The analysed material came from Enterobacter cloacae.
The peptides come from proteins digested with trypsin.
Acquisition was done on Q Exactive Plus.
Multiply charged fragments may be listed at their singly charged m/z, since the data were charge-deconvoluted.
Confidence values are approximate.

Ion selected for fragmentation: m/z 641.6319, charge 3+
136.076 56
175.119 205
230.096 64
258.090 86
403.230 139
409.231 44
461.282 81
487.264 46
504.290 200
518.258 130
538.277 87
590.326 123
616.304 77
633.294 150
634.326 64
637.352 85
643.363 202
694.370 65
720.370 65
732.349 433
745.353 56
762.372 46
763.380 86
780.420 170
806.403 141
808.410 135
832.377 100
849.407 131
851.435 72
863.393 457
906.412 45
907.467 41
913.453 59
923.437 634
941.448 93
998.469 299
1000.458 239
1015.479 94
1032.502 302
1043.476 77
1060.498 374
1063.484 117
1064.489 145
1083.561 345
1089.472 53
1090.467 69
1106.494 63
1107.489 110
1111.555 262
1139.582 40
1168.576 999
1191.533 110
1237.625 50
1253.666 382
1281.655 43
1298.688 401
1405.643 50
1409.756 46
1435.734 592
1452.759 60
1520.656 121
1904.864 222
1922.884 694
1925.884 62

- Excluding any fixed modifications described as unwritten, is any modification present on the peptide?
  No, there is none to report.

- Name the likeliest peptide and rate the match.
  * RSFFVGNDHMVDDVER	99%

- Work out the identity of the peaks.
  y1+ at 175.12, y3+ at 403.23, y4+ at 518.26, b4+ at 538.28, y5+ at 633.29, b5+ at 637.35, b6+ at 694.37, y6+ at 732.35, a7+ at 780.42, b7+ at 808.41, y7+ at 863.39, b8-NH3+ at 906.41, b8+ at 923.44, y8+ at 1000.46, a9+ at 1032.50, b9-NH3+ at 1043.48, b9+ at 1060.50, b10+ at 1191.53, b12+ at 1405.64, b13+ at 1520.66, prec+ at 1922.88

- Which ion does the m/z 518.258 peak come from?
  The ion at m/z 518.258 is y4+, corresponding to the last 4 residues (DVER), charge 1+.

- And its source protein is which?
  Fructose-1,6-bisphosphatase class 1 (fbp, A0A7H8UAK5), residues 309 to 324.

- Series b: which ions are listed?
  b4, b5, b6, b7, b8, b9, b10, b12 and b13.